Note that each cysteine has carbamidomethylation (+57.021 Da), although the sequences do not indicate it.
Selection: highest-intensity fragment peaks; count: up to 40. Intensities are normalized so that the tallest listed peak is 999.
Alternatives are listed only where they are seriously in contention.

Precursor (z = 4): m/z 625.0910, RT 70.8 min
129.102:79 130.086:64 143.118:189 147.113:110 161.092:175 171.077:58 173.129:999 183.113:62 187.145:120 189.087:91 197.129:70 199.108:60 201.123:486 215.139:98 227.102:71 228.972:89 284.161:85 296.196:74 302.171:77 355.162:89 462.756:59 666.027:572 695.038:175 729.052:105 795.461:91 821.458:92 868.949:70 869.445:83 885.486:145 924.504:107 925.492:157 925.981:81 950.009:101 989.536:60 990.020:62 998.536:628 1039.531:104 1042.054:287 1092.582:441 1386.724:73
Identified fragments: y1+ (147.113), y6+ (795.461), y7+ (924.504), y7++ (462.756), y8+ (1039.531), y11+ (1386.724), y13++ (821.458), y14++ (885.486), y15++ (950.009), y16++ (998.536), y16+++ (666.027), y17++ (1042.054), y17+++ (695.038), y18++ (1092.582), b2+ (201.123), y1-H2O+ (129.102), y1-NH3+ (130.086), y16-H2O++ (989.536), y16-NH3++ (990.020), b2-H2O+ (183.113), b3-H2O+ (296.196), a2+ (173.129), internal-TS-CO (161.092), internal-TS-H2O (171.077), internal-IT-CO (187.145), internal-TS (189.087), internal-IT-H2O (197.129), internal-PE-CO (199.108), internal-IT (215.139), internal-PE (227.102), internal-SIT-H2O (284.161), internal-SIT (302.171), internal-PEQ (355.162)
Putative IDs:
#1 ISITSPEQIK[Methyl]SFLDEETK[Methyl]YLK (65%)
#2 ISITSPEQIK[Methyl]SFLDEE[Methyl]TKYLK (20%)

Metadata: Recorded for this sample: organism: Metallosphaera javensis; material: whole cells; treatment: none (host monoculture). Proteins were subjected to digestion with trypsin. Mass spectrometer: Orbitrap Exploris 480. Fragmentation method: HCD.